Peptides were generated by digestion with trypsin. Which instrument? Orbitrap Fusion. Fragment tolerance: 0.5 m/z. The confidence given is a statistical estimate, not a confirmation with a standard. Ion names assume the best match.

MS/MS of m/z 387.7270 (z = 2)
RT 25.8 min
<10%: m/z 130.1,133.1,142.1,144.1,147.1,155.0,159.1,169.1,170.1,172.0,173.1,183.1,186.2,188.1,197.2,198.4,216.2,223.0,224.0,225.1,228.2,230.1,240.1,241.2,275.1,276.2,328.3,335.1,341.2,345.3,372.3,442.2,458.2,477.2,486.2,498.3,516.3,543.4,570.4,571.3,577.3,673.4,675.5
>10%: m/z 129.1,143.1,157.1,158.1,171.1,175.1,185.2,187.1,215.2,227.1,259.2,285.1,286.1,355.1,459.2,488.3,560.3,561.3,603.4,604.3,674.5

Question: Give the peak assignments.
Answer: y1 +R at 175.1 | y3 +GL at 345.3 | y4 +N at 459.2 | y5 +T at 560.3 | y6 +L at 673.4 | b2 +TL at 215.2 | y1-H2O at 157.1 | y1-NH3 at 158.1 | y5-NH3 at 543.4 | b2-H2O at 197.2 | a2 at 187.1 | y5 iso1 at 561.3

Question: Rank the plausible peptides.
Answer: TLTNGLR
ID confidence: near certain, 98%
Other candidates: none found

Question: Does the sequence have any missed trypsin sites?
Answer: Missed sites: 0.

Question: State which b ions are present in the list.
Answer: b2.

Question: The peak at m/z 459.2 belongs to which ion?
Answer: m/z 459.2, ion y4, the last 4 residues (NGLR), charge 1+.